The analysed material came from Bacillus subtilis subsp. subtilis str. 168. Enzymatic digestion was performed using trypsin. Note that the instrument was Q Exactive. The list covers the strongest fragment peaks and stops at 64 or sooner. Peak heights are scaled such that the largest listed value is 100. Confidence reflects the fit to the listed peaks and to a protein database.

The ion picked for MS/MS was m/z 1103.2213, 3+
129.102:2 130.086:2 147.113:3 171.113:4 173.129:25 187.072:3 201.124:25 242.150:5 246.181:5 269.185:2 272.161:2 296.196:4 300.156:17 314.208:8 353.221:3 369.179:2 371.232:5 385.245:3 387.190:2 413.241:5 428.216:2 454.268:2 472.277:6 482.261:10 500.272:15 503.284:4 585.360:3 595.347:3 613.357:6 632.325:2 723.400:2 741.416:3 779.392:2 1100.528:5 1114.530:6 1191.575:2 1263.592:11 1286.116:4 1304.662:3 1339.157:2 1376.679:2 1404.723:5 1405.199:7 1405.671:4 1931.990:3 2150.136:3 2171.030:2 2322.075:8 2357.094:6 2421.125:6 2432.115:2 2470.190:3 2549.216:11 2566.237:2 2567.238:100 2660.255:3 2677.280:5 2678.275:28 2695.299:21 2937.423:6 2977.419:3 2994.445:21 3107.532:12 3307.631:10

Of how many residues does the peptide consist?
Its length is 29 residues.

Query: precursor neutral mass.
3306.642 Da = 3 × (m/z − 1.00728).

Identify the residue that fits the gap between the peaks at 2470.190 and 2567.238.
Delta = 97.048; match: proline (P) (residue mass 97.053).

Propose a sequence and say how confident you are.
SLLGEIQPLEGSVERGEHIYTGYFEQEVK
Confidence: 0.99

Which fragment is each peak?
147.113,y(1)+
246.181,y(2)+
503.284,y(4)+
632.325,y(5)+
779.392,y(6)+
1100.528,y(9)+
1263.592,y(10)+
1376.679,y(11)+
2171.030,y(18)+
1114.530,y(19)++
2357.094,y(20)+
2470.190,y(21)+
2567.238,y(22)+
2695.299,y(23)+
2937.423,y(25)+
2994.445,y(26)+
3107.532,y(27)+
201.124,b(2)+
314.208,b(3)+
371.232,b(4)+
500.272,b(5)+
613.357,b(6)+
741.416,b(7)+
1931.990,b(18)+
129.102,y(1)-H2O+
130.086,y(1)-NH3+
2549.216,y(22)-H2O+
2677.280,y(23)-H2O+
2678.275,y(23)-NH3+
1339.157,y(23)-H2O++
2977.419,y(26)-NH3+
296.196,b(3)-H2O+
353.221,b(4)-H2O+
482.261,b(5)-H2O+
595.347,b(6)-H2O+
723.400,b(7)-H2O+
173.129,a(2)+
472.277,a(5)+
585.360,a(6)+
171.113,LG internal
187.072,GE internal
242.150,IQ internal
300.156,LGE internal
387.190,LEGS internal
413.241,LLGE internal
428.216,GEIQ internal

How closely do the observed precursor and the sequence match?
m/z (calc) = 1103.2209; error = +0.4 ppm.

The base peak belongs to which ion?
mz=2567.238; ion=y(22)+; description=the last 22 residues (PLEGSVERGEHIYTGYFEQEVK), charge 1+